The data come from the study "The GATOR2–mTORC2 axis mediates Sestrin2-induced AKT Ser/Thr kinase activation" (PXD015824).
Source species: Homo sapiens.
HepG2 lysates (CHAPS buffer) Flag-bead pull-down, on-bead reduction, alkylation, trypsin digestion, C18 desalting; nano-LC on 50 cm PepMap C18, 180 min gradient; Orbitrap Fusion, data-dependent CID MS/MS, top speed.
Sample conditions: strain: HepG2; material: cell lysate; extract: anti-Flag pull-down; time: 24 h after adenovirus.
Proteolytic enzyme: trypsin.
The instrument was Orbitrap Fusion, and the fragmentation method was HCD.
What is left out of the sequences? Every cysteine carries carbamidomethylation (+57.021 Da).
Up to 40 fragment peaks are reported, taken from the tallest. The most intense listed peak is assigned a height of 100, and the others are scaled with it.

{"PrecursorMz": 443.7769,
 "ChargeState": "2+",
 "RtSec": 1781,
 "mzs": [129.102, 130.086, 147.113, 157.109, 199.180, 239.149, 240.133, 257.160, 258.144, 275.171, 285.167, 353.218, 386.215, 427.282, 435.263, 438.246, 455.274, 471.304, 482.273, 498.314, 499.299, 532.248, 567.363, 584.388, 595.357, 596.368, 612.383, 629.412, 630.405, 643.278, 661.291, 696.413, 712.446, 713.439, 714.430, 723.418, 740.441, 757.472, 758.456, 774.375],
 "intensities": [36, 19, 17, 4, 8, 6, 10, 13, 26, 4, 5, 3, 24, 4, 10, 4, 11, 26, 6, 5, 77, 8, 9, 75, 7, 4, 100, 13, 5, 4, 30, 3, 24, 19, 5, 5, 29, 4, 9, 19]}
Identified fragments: {"129.102": "y1-18", "130.086": "y1-17", "147.113": "y1", "257.160": "y2-18", "258.144": "y2-17", "275.171": "y2", "285.167": "b2", "386.215": "b3", "435.263": "p-17(2+)", "471.304": "a4", "482.273": "b4-17", "499.299": "b4", "584.388": "a5", "595.357": "b5-17", "612.383": "b5", "712.446": "a6", "723.418": "b6-17", "740.441": "b6"}
Likeliest peptide: RQTLLQK (prob. 0.95)
Mods: none
Chemical formula: C38H71N13O11
Precursor error: -0.4 ppm
Matched intensity: 73%
Bond coverage: 5 of 6
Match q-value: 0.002
Protein match: Gem-associated protein 4 (GEMIN4, P57678)
Residues: 1048-1054
Organism: Homo sapiens
Order not shown by the fragments: R1-Q2